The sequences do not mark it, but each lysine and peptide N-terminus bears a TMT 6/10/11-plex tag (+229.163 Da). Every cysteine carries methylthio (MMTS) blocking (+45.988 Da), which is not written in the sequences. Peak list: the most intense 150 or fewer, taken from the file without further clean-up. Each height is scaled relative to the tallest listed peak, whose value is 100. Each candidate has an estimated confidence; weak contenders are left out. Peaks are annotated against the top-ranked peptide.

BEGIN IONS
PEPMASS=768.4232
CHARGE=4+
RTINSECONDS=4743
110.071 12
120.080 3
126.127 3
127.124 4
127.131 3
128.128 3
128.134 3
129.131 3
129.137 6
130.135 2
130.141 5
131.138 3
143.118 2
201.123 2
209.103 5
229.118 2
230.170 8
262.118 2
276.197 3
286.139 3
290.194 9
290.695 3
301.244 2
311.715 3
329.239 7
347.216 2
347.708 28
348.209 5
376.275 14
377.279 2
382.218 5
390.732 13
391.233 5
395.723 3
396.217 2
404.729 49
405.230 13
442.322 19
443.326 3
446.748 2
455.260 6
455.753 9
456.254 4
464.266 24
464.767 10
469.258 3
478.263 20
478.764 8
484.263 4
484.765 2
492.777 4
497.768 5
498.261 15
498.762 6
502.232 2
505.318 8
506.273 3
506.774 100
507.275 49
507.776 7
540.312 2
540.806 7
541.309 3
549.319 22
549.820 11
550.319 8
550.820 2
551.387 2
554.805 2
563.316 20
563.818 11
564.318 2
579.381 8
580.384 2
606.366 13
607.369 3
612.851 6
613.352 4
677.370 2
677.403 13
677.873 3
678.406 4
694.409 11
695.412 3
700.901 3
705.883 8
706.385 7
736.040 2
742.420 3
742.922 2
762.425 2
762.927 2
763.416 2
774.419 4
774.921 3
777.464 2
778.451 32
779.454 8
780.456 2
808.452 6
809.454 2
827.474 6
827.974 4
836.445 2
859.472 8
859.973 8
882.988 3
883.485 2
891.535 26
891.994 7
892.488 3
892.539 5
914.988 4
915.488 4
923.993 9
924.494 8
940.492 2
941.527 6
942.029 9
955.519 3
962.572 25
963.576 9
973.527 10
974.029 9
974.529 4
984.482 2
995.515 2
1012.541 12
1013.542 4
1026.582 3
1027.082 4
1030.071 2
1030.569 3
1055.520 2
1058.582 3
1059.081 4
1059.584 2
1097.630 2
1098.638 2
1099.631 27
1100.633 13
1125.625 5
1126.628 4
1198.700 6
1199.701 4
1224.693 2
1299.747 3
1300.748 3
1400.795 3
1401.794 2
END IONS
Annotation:
110.07 H immonium
120.08 F immonium
126.13 tag reporter
127.12 tag reporter
127.13 tag reporter
128.13 tag reporter
128.13 tag reporter
129.13 tag reporter
129.14 tag reporter
130.14 tag reporter
130.14 tag reporter
131.14 tag reporter
201.12 internal TV
209.10 internal HA
229.12 internal VE
230.17 cleaved tag
262.12 internal NF
286.14 internal VEG
290.19 b3++
290.70 b3++ 13C
301.24 a1+
329.24 b1+
347.71 b4++
348.21 b4++ 13C
376.28 y1+
377.28 y1+ 13C
395.72 b5-H2O++
396.22 b5-NH3++
404.73 b5++
405.23 b5++ 13C
442.32 b2+
443.33 b2+ 13C
469.26 b6-H2O++
478.26 b6++
478.76 b6++ 13C
497.77 b7-H2O++
498.26 b7-NH3++
498.76 b7-NH3++ 13C
505.32 y2+
506.77 b7++
507.28 b7++ 13C
507.78 b7++ 13C2
551.39 a3+
554.81 b8-NH3++
563.32 b8++
563.82 b8++ 13C
564.32 b8++ 13C2
579.38 b3+
580.38 b3+ 13C
606.37 y3+
607.37 y3+ 13C
612.85 b9++
613.35 b9++ 13C
677.37 b10++
677.40 y4+
677.87 b10++ 13C
678.41 y4+ 13C
694.41 b4+
695.41 b4+ 13C
700.90 y11++
705.88 b11++
706.39 b11++ 13C
742.42 y12-CH4SO++
742.92 y12-CH4SO++ 13C
762.43 b12++
762.93 b12++ 13C
774.42 y12++
774.92 y12++ 13C
778.45 y5+
779.45 y5+ 13C
780.46 a5+
808.45 b5+
809.45 b5+ 13C
827.47 y14-CH4SO++
827.97 y14-CH4SO++ 13C
859.47 y14++
859.97 y14++ 13C
891.54 y6+
891.99 y15-CH4SO++
892.49 y15-CH4SO++ 13C
892.54 y6+ 13C
914.99 y15-H2O++
915.49 y15-H2O++ 13C
923.99 y15++
924.49 y15++ 13C
941.53 y16-CH4SO++
942.03 y16-CH4SO++ 13C
955.52 b6+
962.57 y7+
963.58 y7+ 13C
973.53 y16++
974.03 y16++ 13C
974.53 y16++ 13C2
995.52 b7-NH3+
1012.54 b7+
1013.54 b7+ 13C
1026.58 y18-CH4SO++
1027.08 y18-CH4SO++ 13C
1030.07 y17++
1030.57 y17++ 13C
1058.58 y18++
1059.08 y18++ 13C
1059.58 y18++ 13C2
1097.63 a8+
1099.63 y8+
1100.63 y8+ 13C
1125.63 b8+
1126.63 b8+ 13C
1198.70 y9+
1199.70 y9+ 13C
1224.69 b9+
1299.75 y10+
1300.75 y10+ 13C
1400.80 y11+
1401.79 y11+ 13C
What it could be: {"VIHDNFGIVEGLM[+15.9949]TTVHAITATQ[+0.9840]K": 0.99}
Molecular formula: C131[13C]8H226N32[15N]2O41S
Theoretical neutral mass: 3069.6575 Da
Mass error: +2.0 ppm
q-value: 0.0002
Measured neutral mass: 3069.664 Da

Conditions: This one is from Mus musculus. Experimental condition: strain: C57BL/6J; material: quadriceps muscle; extract: TiO2 phosphopeptide enrichment (acetyl-lysine flow-through); sex: female; mixed groups: young, aged, aged + Corylin, pooled reference. Cleaved with trypsin. Measurements were performed with Orbitrap Fusion Lumos as the instrument.